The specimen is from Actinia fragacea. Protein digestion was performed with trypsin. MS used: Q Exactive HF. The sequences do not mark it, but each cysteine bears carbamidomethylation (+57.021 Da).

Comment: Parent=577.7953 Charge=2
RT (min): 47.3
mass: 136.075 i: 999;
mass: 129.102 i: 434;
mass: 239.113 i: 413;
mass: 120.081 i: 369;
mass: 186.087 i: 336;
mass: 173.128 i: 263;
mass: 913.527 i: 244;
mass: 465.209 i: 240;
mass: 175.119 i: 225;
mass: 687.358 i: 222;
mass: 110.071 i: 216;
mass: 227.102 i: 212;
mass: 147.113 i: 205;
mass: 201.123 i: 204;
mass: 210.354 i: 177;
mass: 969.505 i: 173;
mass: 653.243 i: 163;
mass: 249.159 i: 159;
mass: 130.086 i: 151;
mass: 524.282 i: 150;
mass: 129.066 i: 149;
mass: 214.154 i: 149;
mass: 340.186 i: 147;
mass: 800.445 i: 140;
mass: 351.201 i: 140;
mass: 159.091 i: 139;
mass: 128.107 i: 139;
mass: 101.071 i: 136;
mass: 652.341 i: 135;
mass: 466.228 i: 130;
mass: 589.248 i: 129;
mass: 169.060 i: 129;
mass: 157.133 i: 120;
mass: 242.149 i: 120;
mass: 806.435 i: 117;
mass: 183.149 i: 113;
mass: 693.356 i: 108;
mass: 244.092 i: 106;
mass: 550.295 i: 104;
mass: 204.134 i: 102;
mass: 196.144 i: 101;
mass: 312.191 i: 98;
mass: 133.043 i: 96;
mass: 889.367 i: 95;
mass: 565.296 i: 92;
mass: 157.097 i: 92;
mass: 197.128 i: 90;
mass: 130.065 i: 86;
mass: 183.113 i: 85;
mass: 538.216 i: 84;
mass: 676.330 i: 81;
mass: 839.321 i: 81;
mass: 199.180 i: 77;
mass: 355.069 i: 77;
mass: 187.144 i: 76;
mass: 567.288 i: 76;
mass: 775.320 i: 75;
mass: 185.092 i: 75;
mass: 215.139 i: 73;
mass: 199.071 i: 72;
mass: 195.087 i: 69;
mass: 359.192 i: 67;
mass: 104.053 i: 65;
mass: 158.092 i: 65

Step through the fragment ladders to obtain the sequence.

Given a precursor m/z of 577.7953 and a charge of 2+, the neutral mass equals 1153.576 Da.

Beginning at water plus a proton (19.018), read the y ions from the C-terminus:
y1 147.113: +128.095 = K
y2 204.134: +57.021 = G
y3 351.201: +147.067 = F
y4 466.228: +115.027 = D
y5 565.296: +99.068 = V
y6 693.356: +128.060 = Q
y7 806.435: +113.079 = L/I
y8 969.505: +163.070 = Y
Spacing between the final y ion and MH+: 185.08 = possibly A + N, or G + Q

So far the sequence reads {185.08}YLQVDFGK, with masses in place of the unread parts. L is written for L/I.

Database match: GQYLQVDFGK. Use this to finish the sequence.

185.08: GQ, 185.080 by calculation
Its calculated mass is 1153.577 Da, and the precursor gives 1153.576.

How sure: 99%
Annotated peaks: 147.113 is y1 +K, 204.134 is y2 +G, 351.201 is y3 +F, 466.228 is y4 +D, 565.296 is y5 +V, 693.356 is y6 +Q, 806.435 is y7 +L, 969.505 is y8 +Y, 186.087 is b2 +GQ, 129.102 is y1-H2O, 130.086 is y1-NH3, 676.330 is y6-NH3, 169.060 is b2-NH3, 158.092 is a2, 101.071 is immonium Q, 120.081 is immonium F, 136.075 is immonium Y